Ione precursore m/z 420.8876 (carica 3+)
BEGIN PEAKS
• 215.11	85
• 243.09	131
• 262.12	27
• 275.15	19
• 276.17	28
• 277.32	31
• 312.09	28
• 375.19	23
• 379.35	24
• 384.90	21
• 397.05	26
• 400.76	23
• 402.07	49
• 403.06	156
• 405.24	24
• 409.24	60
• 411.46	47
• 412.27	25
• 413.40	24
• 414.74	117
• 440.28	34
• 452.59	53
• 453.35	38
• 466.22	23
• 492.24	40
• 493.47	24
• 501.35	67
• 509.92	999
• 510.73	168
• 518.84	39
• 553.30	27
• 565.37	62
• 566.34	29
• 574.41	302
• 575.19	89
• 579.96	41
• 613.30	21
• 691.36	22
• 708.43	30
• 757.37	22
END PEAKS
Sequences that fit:
1) LENFGFIQHR (confidence 99%)
Precursor error: -0.1 ppm
Bond coverage: 6 of 9
Observed mass: 1259.641 Da
Order not shown by the fragments: N3-F4, G5-F6, H9-R10
Matched peaks: 509.92 = y8++ | 574.41 = y9++ | 243.09 = b2 | 215.11 = a2 | 440.28 = y3 | 708.43 = b6 | 312.09 = y2 | 553.30 = y4 | 379.35 = y6++ | 757.37 = y6

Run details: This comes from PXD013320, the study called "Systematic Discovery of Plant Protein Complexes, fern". Organism(s): Ceratopteris richardii. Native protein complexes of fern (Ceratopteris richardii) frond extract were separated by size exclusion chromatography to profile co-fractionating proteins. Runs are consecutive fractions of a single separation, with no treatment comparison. Experimental condition: run type: fraction series; material: frond extract; extract: native extract, size exclusion chromatography. The sample was digested using trypsin. The instrument used was Orbitrap Fusion. Low-resolution MS/MS; allow 0.5 m/z on fragment masses.